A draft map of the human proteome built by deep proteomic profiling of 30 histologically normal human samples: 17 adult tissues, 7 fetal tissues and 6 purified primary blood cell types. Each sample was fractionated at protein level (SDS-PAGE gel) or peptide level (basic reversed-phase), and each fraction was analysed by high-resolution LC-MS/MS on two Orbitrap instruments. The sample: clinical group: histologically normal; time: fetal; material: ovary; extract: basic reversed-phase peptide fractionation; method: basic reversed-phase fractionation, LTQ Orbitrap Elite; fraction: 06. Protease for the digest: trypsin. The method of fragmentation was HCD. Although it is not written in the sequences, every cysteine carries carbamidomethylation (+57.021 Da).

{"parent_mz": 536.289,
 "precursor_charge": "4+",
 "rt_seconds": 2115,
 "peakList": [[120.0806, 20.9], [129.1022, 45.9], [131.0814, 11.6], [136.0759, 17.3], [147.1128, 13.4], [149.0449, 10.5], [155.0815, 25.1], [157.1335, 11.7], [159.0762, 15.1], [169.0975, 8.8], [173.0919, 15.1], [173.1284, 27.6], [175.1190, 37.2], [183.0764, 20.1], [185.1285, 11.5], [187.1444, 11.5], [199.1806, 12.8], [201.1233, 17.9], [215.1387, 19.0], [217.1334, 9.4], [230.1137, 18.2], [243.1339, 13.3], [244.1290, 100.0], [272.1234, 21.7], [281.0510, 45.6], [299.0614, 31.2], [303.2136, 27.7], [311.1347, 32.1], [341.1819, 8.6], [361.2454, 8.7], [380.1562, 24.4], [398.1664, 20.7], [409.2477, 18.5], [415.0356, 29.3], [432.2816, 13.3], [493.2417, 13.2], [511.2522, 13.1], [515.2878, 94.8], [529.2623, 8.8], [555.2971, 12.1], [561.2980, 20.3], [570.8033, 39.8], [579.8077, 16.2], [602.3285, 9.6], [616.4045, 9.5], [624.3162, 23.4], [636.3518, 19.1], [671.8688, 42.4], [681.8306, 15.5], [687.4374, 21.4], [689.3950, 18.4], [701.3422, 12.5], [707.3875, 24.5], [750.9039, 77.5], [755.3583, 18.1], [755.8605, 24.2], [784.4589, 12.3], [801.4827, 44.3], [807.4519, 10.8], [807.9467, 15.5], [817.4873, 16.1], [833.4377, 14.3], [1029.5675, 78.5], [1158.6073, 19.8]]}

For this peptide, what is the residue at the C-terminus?
The residue is arginine (R).

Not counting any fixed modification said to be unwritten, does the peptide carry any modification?
Modifications to report: none.

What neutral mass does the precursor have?
Take the m/z, subtract 1.00728, multiply what remains by 4, and you get 2141.127 Da.

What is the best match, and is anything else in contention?
EAQSLISAAIEPDKKEEKR
P(correct): 0.99

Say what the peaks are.
SA-CO internal at 131.08, AI-CO internal at 157.13, SA internal at 159.08, a2 at 173.09, SL-CO internal at 173.13, y1 at 175.12, b2-H2O at 183.08, AI internal at 185.13, SL internal at 201.12, IE-CO internal at 215.14, SAA internal at 230.11, IE internal at 243.13, DK internal at 244.13, y2 at 303.21, b3-H2O at 311.13, PDK internal at 341.18, b4-H2O at 398.17, y6^2+ at 409.25, b5-H2O at 511.25, y8^2+ at 515.29, b5 at 529.26, y4 at 561.30, y9-H2O^2+ at 570.80, y9^2+ at 579.81, y10^2+ at 636.35, y11^2+ at 671.87, y5 at 689.40, y12^2+ at 707.39, y13^2+ at 750.90, y14^2+ at 807.45, y14^2+ M+1 at 807.95, y6 at 817.49, y8 at 1029.57, y9 at 1158.61

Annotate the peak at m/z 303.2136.
m/z 303.2136: y2, the last 2 residues (KR), charge 1+.

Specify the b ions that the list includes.
b5.